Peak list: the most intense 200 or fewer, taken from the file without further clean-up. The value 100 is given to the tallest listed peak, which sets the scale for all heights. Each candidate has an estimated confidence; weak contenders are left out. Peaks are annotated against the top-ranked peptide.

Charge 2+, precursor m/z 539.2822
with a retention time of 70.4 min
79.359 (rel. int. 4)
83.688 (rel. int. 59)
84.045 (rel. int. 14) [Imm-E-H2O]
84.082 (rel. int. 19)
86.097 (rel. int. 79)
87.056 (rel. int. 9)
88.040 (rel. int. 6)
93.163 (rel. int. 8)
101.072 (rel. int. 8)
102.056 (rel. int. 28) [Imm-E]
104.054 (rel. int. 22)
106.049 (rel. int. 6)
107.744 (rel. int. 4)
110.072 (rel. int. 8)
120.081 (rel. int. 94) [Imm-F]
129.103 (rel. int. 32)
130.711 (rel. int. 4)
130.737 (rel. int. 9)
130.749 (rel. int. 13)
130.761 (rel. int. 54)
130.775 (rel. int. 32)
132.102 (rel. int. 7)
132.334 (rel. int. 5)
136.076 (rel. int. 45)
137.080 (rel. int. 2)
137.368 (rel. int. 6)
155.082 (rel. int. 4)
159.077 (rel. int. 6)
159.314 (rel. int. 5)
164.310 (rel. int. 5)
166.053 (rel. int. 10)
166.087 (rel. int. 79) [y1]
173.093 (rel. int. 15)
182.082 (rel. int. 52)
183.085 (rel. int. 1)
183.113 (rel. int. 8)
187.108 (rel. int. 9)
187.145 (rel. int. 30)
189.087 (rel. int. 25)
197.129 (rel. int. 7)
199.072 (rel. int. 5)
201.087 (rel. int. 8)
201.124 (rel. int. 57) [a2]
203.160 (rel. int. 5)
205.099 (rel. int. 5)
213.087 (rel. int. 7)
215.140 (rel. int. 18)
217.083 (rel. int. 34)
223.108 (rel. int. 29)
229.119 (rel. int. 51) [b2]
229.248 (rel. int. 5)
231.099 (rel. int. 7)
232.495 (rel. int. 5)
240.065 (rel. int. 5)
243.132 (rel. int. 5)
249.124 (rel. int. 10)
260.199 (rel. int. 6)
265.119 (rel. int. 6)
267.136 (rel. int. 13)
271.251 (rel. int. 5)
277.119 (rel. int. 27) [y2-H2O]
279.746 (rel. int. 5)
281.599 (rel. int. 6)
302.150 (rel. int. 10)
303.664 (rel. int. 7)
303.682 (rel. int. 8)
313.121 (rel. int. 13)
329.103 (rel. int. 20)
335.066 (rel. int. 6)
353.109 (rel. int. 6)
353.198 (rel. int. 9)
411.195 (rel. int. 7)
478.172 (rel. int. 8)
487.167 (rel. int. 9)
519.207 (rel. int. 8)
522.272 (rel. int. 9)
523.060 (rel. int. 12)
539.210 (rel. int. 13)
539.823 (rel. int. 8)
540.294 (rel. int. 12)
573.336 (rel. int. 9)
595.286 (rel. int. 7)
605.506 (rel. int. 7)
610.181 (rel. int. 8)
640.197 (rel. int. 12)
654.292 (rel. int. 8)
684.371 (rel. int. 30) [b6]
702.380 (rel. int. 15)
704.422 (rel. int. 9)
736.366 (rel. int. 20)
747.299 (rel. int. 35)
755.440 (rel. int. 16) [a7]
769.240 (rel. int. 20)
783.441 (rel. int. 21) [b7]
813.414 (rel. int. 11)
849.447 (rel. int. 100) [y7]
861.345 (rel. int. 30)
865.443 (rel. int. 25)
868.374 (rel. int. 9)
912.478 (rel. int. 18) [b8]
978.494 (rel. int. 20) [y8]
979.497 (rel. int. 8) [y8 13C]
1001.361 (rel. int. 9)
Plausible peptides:
* VEAERVVEF, 98%
PTMs: none
Error: -0.3 ppm
Matched intensity: 32%
Backbone bonds with an ion: 5 of 8
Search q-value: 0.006
Observed mass: 1076.550 Da

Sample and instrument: The sample was obtained from Homo sapiens. Sample details: material: xenograft tumor from NSG mouse; clinical group: acute myeloid leukemia; extract: MHC class I peptides. Sample preparation did not include digestion with a protease. Instrument = Q Exactive HF.